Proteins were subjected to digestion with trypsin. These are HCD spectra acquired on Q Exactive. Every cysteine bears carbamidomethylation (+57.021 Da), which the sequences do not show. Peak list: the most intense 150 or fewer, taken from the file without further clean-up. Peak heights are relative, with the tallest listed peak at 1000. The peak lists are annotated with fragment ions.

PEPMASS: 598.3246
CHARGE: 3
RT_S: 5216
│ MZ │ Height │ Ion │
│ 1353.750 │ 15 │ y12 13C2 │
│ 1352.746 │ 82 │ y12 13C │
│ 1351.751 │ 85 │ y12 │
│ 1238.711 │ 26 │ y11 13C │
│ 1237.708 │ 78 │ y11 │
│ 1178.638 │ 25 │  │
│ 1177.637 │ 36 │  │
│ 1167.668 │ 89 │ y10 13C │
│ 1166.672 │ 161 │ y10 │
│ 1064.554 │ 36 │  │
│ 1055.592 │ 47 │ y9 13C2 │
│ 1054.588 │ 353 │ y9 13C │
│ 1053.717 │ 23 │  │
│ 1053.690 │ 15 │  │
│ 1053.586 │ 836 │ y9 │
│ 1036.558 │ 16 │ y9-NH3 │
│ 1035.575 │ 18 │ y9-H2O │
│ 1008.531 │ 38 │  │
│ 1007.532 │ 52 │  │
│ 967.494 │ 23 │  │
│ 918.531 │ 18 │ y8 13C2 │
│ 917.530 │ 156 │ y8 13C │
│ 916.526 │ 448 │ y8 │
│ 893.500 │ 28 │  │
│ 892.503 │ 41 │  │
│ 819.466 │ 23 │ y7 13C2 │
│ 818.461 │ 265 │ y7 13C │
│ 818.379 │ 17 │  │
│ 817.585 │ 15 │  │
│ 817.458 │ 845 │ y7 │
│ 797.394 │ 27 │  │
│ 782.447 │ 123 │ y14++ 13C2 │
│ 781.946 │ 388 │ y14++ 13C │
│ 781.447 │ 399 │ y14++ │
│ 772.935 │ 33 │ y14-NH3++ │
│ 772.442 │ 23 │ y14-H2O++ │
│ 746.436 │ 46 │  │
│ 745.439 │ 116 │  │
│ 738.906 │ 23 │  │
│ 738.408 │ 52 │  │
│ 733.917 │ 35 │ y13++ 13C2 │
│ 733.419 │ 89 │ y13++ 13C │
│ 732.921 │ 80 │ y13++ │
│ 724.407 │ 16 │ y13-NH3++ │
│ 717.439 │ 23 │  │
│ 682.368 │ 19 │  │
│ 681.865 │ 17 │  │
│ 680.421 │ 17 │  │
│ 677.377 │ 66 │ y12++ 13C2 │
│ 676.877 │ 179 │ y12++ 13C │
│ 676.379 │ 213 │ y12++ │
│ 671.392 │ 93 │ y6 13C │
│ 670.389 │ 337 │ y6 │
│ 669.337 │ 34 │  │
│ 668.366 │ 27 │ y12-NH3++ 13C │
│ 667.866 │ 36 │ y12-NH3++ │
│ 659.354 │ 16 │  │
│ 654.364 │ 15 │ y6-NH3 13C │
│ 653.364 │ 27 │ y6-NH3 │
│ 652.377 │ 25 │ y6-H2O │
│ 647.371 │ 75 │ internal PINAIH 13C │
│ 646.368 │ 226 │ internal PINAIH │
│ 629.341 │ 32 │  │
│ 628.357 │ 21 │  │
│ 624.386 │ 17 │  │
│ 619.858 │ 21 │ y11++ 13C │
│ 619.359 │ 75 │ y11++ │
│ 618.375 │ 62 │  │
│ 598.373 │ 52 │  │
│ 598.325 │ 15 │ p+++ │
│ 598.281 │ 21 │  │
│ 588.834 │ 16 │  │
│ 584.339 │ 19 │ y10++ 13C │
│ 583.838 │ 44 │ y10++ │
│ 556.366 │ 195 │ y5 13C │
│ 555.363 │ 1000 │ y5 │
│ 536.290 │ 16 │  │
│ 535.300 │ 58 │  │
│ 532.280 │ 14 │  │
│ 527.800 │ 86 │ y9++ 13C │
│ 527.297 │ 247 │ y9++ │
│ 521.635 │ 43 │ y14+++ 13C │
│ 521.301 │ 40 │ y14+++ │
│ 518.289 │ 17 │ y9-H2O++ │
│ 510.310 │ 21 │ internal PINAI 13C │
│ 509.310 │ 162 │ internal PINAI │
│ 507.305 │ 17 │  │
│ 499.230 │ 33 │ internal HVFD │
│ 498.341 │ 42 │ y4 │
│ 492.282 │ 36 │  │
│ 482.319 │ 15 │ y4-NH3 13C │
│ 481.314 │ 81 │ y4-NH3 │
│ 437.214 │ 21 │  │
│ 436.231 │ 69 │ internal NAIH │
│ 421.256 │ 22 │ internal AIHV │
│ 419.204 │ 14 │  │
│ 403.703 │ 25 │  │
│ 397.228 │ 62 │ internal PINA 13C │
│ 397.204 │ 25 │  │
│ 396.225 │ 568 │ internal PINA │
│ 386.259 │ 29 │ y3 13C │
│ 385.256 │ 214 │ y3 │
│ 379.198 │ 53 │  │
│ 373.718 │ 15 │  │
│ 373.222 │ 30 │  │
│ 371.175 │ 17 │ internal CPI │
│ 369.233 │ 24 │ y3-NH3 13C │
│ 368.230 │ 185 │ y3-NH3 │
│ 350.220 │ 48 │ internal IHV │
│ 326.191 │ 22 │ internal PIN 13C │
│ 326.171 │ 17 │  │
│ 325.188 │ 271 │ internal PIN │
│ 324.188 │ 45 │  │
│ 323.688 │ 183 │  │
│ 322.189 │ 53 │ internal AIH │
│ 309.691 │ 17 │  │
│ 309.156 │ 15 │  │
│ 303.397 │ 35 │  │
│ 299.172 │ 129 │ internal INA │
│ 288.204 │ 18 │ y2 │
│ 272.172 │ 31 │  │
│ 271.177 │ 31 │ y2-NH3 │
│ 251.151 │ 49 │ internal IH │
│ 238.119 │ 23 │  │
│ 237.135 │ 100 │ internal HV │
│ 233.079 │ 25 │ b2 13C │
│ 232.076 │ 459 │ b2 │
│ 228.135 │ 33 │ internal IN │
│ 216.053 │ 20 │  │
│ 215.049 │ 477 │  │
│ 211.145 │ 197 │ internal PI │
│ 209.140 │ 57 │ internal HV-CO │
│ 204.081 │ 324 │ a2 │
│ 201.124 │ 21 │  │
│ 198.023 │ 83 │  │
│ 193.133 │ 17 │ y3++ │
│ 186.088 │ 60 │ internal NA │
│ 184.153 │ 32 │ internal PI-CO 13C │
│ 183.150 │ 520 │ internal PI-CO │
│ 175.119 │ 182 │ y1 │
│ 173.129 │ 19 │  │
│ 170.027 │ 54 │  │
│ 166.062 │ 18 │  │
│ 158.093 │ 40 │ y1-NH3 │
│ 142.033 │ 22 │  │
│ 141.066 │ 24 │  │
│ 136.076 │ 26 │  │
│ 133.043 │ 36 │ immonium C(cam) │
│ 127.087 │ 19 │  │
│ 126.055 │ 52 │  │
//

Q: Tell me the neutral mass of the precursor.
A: Taking the proton mass 1.00728 off the m/z and then multiplying by 3 gives 1791.952 Da.

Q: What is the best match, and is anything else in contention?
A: ACPINAIHVFDGIPIR (prob. 99%)